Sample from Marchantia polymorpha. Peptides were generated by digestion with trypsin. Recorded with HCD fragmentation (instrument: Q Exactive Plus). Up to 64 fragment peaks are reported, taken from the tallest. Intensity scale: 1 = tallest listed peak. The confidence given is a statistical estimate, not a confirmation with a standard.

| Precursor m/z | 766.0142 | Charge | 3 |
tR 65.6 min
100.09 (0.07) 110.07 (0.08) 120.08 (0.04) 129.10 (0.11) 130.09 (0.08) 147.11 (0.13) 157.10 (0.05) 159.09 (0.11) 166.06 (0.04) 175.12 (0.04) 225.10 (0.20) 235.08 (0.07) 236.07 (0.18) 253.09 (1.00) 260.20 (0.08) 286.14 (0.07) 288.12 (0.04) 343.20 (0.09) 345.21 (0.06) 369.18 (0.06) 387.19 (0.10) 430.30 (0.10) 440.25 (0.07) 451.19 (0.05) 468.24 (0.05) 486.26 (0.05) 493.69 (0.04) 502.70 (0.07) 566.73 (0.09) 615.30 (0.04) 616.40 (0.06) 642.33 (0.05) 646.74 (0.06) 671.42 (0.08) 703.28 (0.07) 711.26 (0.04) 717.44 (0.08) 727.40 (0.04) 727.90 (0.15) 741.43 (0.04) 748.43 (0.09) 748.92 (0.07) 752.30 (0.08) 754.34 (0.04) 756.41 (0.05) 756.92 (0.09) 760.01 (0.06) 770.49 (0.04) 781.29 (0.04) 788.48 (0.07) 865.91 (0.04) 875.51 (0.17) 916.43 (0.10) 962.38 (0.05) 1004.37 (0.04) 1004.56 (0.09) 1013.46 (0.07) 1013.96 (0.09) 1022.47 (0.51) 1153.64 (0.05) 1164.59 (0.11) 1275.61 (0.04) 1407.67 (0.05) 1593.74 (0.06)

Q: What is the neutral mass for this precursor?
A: First m/z − 1.00728, then × 3: 2295.021 Da.

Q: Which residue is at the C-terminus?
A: Residue: lysine (K).

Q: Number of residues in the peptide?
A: The peptide is 20 residues long.

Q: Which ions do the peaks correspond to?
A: {"147.11": "y1 +K", "260.20": "y2 +I", "430.30": "y4 +GL", "616.40": "y6 +SV", "717.44": "y7 +T", "788.48": "y8 +A", "875.51": "y9 +S", "1004.56": "y10 +E", "1164.59": "y11 +C[Carbamidomethyl]", "1407.67": "y13 +DQ", "1593.74": "y14 +W", "865.91": "y15++ +H", "916.43": "y16++ +T", "1022.47": "y18++ +PD", "253.09": "b2 +DH", "703.28": "b6", "1004.37": "b8 +WD", "502.70": "b8++", "566.73": "b9++ +Q", "646.74": "b10++ +C[Carbamidomethyl]", "711.26": "b11++ +E", "962.38": "b17++", "129.10": "y1-H2O", "130.09": "y1-NH3", "1275.61": "y12-NH3", "1013.46": "y18-H2O++", "1013.96": "y18-NH3++", "235.08": "b2-H2O", "493.69": "b8-H2O++", "781.29": "b13-H2O++", "225.10": "a2", "760.01": "prec-H2O+++", "157.10": "int VG", "288.12": "int ESA", "451.19": "int HPDT", "752.30": "int PDTHWD", "110.07": "imm(H)", "159.09": "imm(W)"}

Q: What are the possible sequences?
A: DHPDTHWDQC[Carbamidomethyl]ESATSVGLIK
Match probability: 0.99

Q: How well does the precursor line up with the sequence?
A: Compared with the calculated m/z (766.0148), the error amounts to -0.8 ppm.

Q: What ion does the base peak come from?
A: At m/z 253.09: b2, corresponding to the first 2 residues (DH), charge 1+.